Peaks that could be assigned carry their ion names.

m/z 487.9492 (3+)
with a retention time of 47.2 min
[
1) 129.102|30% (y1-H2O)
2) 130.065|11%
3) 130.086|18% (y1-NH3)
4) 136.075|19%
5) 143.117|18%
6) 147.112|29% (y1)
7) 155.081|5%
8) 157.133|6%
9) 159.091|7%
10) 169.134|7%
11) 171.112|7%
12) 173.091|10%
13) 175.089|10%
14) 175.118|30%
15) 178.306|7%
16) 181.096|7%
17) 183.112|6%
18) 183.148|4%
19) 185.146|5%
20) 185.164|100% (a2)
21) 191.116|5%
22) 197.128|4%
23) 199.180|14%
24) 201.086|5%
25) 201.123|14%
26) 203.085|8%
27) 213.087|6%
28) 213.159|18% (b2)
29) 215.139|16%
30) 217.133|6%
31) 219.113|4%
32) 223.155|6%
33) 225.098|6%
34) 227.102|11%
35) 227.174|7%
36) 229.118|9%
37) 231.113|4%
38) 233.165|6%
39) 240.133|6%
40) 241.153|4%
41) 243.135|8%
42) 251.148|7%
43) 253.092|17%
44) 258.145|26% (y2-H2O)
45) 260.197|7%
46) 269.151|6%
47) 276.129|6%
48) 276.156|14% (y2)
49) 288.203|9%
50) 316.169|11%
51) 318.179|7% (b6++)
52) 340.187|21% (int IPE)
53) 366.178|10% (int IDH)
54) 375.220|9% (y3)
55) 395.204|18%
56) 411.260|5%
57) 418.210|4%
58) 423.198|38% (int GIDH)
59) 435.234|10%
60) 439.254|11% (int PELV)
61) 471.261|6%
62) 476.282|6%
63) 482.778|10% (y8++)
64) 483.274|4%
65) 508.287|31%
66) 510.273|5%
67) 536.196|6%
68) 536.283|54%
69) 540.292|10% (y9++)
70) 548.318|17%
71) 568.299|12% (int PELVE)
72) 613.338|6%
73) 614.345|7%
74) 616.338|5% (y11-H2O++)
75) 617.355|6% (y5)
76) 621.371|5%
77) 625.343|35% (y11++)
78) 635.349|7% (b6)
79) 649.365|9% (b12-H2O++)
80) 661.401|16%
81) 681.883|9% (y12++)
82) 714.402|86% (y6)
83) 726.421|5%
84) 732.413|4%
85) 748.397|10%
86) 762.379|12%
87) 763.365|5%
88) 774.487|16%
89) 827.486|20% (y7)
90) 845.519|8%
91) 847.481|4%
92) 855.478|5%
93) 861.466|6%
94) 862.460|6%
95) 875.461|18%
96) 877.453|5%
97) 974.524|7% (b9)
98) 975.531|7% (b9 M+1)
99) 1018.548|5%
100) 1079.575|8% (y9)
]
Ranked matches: {"VIGIDHIPELVEK": "confident, 99%"}
Formula: C67H112N16O20; Theoretical neutral mass: 1460.8239 Da; Bond coverage: 11 of 12; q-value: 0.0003; Measured neutral mass: 1460.826 Da; Order not fixed by the main ion series: G3-I4

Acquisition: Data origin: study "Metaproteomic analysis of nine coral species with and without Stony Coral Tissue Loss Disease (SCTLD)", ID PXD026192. Recorded for this sample: organism: Dichocoenia stokesii; material: coral nubbin (tissue with skeleton). The proteins had been digested by trypsin. For these measurements the instrument was Orbitrap Fusion Lumos.